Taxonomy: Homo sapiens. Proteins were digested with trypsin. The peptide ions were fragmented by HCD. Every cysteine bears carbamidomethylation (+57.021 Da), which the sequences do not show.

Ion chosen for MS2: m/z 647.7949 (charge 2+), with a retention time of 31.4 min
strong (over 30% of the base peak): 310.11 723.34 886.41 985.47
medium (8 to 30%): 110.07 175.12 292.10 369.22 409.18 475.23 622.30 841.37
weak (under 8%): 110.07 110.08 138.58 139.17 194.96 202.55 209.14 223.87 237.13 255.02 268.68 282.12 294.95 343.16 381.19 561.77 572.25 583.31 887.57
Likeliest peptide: DGHVYTFGQDR
ID confidence: 99%
Close rivals: nothing close
Molecular formula: C56H79N17O19; Calculated mass: 1293.5738 Da; Precursor mass error: +1.1 ppm; Protein match: Probable E3 ubiquitin-protein ligase HERC1 (HERC1, Q15751); Protein positions: 4257-4267; Residues whose order the peaks leave open: D1-G2, G8-D10
Matched peaks: H immonium = 110.07 | y1 = 175.12 | int(HV-CO) = 209.14 | int(HV) = 237.13 | a3 = 282.12 | b3-H2O = 292.10 | b3 = 310.11 | a4 = 381.19 | b4 = 409.18 | y4 = 475.23 | y9 2+ = 561.77 | b5 = 572.25 | y5 = 622.30 | y6 = 723.34 | y7 = 886.41 | y8 = 985.47